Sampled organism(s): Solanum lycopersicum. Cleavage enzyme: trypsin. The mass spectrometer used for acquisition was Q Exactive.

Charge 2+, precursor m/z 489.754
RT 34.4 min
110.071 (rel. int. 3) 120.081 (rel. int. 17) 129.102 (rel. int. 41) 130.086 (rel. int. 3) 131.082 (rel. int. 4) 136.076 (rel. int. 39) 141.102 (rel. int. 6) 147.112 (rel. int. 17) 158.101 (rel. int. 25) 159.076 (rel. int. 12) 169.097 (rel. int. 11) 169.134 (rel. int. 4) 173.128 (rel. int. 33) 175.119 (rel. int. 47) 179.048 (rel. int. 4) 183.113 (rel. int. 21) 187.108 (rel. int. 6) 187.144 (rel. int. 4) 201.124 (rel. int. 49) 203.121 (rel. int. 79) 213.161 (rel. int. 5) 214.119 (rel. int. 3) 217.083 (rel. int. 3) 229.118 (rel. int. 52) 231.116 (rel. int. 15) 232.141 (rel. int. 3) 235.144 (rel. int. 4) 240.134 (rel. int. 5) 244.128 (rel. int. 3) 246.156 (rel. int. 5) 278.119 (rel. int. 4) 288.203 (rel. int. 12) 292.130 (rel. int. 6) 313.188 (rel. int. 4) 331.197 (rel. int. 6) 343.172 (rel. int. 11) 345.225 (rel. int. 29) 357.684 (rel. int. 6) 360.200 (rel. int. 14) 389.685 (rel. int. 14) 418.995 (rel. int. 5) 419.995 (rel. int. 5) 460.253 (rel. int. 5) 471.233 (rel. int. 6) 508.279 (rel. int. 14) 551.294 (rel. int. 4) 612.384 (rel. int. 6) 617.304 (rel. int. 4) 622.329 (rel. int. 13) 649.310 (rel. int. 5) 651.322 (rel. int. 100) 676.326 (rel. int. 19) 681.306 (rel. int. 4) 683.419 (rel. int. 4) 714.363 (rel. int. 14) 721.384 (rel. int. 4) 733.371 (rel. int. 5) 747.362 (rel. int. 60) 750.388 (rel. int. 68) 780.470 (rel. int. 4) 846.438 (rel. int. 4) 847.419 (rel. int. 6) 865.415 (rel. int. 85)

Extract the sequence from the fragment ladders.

The 2+ precursor at m/z 489.754 corresponds to a neutral mass of 977.493 Da.

y series read C-terminus first; origin at water plus a proton (19.018):
y1 175.119: +156.101 = R
y2 246.156: +71.037 = A
y3 360.200: +114.044 = N
y5 651.322: +291.122 = a gap (could be Q + Y, in either order)
y6 750.388: +99.066 = V
y7 865.415: +115.027 = D
Interval from the last y ion to the full peptide (MH+): 113.09 = L/I

Together the steps give LDV[291.122]NAR, with each open stretch written as its mass. Read L as L or I.

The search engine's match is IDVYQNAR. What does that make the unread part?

YQ weighs 291.122, for the gap of 291.122.
Calculated mass 977.493 Da; observed 977.493 Da.

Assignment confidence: 99%
Peaks accounted for: 136.076: immonium Y | 175.119: y(1) | 201.124: a(2) | 229.118: b(2) | 246.156: y(2) | 292.130: int(YQ) | 343.172: y(3)-NH3 | 360.200: y(3) | 471.233: y(4)-NH3 | 651.322: y(5) | 750.388: y(6) | 865.415: y(7)
Further peaks fit a co-eluting peptide: MVASEDIGR [z=2] - 231.116: b(2) | 232.141: y(2) | 345.225: y(3) | 460.253: y(4) | 676.326: y(6) | 747.362: y(7)